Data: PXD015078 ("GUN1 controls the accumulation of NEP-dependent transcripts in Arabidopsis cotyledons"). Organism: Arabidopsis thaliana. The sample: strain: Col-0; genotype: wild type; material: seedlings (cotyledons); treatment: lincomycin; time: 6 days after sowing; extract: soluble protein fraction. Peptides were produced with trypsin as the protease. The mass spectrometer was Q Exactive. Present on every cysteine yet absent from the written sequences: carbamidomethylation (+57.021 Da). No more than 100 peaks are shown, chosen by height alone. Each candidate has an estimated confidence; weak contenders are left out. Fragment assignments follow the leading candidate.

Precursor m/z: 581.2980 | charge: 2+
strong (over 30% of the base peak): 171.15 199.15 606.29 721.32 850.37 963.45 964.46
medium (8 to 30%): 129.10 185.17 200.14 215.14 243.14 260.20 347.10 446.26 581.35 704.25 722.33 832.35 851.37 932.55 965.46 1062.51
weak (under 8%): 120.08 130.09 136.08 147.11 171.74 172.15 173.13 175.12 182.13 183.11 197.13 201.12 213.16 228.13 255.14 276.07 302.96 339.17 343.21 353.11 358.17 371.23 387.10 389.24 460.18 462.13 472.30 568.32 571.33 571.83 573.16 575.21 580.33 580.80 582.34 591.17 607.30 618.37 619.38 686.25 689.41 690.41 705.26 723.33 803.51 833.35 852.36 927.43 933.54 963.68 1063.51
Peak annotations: 147.11 [y1], 260.20 [y2], 389.24 [y3], 446.26 [y4], 606.29 [y5], 721.32 [y6], 850.37 [y7], 963.45 [y8], 1062.51 [y9], 199.15 [b2], 129.10 [y1-H2O], 130.09 [y1-NH3], 371.23 [y3-H2O], 832.35 [y7-H2O], 171.15 [a2], 185.17 [internal VI-CO], 213.16 [internal VI], 215.14 [internal IE-CO], 243.14 [internal IE], 276.07 [internal DC], 347.10 [internal CGE], 358.17 [internal IED], 460.18 [internal CGEL], 462.13 [internal EDCG], 172.15 [a2 isotope], 607.30 [y5 isotope], 722.33 [y6 isotope], 833.35 [y7-H2O isotope], 851.37 [y7 isotope], 964.46 [y8 isotope], 965.46 [y8 2nd isotope], 1063.51 [y9 isotope]
Peptide: VVIEDCGELK [99%]
Theoretical neutral mass: 1160.5747 Da
Error: +5.8 ppm
Matched intensity: 76%
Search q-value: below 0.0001
Protein: Peptidyl-prolyl cis-trans isomerase CYP19-3 (CYP19-3, Q38867)
Residues: 163-172
Organism: Arabidopsis thaliana
Measured neutral mass: 1160.581 Da